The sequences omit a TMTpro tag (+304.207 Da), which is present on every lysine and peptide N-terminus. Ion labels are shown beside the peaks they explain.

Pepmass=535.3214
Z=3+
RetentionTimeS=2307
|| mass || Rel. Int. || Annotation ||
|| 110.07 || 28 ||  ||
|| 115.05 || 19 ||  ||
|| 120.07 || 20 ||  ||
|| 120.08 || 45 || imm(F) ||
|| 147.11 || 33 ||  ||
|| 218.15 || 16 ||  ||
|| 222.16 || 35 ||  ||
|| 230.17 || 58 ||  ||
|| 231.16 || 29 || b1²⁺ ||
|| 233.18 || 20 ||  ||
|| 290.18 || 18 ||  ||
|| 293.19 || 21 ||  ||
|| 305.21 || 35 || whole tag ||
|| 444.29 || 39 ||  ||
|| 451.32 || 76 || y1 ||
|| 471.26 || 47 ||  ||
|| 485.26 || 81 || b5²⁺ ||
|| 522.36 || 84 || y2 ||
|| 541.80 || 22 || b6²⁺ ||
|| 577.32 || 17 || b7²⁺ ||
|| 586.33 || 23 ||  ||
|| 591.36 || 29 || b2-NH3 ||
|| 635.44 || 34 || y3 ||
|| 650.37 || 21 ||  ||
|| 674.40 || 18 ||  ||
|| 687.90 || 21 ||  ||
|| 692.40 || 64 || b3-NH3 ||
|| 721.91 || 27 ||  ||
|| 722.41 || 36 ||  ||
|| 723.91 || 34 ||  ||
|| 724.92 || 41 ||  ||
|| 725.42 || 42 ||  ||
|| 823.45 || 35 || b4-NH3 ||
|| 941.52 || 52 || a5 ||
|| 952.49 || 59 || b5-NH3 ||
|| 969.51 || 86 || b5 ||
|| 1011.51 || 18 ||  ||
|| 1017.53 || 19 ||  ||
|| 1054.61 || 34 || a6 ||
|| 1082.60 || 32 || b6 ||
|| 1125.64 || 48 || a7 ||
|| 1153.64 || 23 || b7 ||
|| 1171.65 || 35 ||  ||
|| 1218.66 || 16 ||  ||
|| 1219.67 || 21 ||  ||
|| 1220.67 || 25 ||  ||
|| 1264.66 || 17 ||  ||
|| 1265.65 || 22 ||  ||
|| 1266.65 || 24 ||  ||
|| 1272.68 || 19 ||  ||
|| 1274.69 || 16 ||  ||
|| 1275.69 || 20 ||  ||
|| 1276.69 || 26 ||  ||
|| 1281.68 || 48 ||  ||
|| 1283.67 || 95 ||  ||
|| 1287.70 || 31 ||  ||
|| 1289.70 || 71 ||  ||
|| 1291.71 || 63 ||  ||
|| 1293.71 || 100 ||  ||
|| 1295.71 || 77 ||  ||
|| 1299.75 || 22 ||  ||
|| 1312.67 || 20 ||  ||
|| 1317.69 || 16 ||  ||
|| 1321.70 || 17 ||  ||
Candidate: RFTMELAK, 0.95
Monoisotopic mass: 1602.9413 Da
Precursor mass error: +0.7 ppm
Matched intensity: 38%
Cleavages seen: 4 of 7
Measured neutral mass: 1602.942 Da

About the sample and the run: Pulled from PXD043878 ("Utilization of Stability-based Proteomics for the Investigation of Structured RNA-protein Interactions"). This sample is of Homo sapiens origin. Conditions of this sample: strain: LNCaP; material: nuclear lysate. The peptides come from proteins digested with trypsin. For these measurements the instrument was Orbitrap Exploris 480 and fragmentation was done by HCD.